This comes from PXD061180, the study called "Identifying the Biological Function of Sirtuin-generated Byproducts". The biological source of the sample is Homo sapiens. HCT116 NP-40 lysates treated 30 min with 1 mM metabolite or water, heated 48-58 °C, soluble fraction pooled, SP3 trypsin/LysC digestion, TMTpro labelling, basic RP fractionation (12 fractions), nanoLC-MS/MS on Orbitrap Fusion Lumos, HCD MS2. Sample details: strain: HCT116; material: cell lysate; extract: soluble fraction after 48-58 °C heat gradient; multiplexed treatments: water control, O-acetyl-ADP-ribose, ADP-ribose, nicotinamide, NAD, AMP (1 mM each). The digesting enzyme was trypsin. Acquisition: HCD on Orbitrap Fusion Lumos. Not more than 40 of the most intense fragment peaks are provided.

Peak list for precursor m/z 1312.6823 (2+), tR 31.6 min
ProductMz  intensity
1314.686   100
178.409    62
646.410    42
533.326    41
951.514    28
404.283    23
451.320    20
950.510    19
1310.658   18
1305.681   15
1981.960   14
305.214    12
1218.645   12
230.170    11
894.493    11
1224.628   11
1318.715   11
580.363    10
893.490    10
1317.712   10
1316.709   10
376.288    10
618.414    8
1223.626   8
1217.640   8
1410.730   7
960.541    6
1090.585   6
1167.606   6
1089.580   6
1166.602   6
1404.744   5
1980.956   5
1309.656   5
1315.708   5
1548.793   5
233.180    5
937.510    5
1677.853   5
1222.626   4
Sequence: [TMTpro]-VELPSEEQVSGSQGPSEEK[TMTpro], 0.99
Modified residues: a TMTpro tag on the N-terminus and a TMTpro tag on K19 | Intensity explained: 36% | Backbone bonds with an ion: 9 of 18 | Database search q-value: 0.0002 | Species: Homo sapiens | Stretches of unproven order: P4-V9, G11-Q13, P15-E17
Explained peaks: 305.214 tag ion, 376.288 a1, 404.283 b1, 451.320 y1, 533.326 b2, 580.363 y2, 618.414 a3, 646.410 b3, 893.490 y5, 894.493 y5 isotope, 950.510 y6, 1222.626 y9, 1309.656 y10, 1315.708 b9